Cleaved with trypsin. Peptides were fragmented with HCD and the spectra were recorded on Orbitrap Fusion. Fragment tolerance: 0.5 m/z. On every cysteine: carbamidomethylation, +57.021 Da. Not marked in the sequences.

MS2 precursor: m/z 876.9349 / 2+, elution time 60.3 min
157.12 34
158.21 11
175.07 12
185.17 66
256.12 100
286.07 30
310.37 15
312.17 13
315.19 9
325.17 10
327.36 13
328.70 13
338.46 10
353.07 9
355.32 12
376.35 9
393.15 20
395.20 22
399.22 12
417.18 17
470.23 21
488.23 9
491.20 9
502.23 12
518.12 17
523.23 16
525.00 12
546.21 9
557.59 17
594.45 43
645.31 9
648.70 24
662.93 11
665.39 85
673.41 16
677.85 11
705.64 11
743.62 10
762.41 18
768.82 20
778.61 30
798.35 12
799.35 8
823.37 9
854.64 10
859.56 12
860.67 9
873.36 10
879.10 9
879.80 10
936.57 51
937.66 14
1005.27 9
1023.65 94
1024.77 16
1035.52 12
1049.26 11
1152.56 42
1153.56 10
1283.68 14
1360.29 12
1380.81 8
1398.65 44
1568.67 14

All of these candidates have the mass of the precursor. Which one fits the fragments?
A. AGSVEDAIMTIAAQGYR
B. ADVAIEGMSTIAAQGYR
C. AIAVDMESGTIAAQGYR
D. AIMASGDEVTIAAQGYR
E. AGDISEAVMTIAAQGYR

Choice C, AIAVDMESGTIAAQGYR.

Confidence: very high
Explained peaks: 157.12 [a2 or y1-H2O], 175.07 [y1], 185.17 [b2], 256.12 [b3], 327.36 [a4], 355.32 [b4], 395.20 [y3], 470.23 [b5], 523.23 [y4], 594.45 [y5], 665.39 [y6], 936.57 [y9], 937.66 [y9 isotope], 1023.65 [y10], 1024.77 [y10 isotope], 1152.56 [y11], 1153.56 [y11 isotope], 1283.68 [y12], 1398.65 [y13], 1568.67 [y15]